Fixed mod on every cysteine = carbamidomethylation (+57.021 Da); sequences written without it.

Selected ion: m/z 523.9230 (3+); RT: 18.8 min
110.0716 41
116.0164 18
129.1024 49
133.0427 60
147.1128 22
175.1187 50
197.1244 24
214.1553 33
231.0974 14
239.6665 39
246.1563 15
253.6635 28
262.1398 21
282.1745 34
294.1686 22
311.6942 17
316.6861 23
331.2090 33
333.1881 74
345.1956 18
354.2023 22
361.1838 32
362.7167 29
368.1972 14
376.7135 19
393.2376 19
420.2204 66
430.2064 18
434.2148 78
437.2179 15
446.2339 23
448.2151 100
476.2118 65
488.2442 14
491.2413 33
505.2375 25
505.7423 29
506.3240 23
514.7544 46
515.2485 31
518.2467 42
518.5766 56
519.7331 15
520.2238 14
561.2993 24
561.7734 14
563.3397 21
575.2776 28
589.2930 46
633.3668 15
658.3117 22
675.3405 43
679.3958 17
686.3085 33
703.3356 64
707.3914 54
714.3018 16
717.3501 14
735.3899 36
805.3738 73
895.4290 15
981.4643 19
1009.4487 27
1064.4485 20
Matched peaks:
- y1, 175.1187
- y2, 246.1563
- y3, 333.1881
- y6, 707.3914
- y6^2, 354.2023
- y7^2, 434.2148
- y8, 981.4643
- y8^2, 491.2413
- b5, 589.2930
- b6, 703.3356
- y6-H2O^2, 345.1956
- b6-NH3, 686.3085
- p-NH3^3, 518.2467
- imm. C(cam), 133.0427
- p-NH3^3+i, 518.5766
ID: NTYLPNCINFSAR (0.80)

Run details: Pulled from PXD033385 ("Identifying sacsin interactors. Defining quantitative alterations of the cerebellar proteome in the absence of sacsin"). Species listed for the study: Homo sapiens and Mus musculus. Experimental condition: strain: C57BL/6; material: cerebellum; genotype: wild type; extract: whole tissue lysate (8 M urea); method: Orbitrap Exploris 480. Proteolytic enzyme: trypsin. Fragmentation | HCD.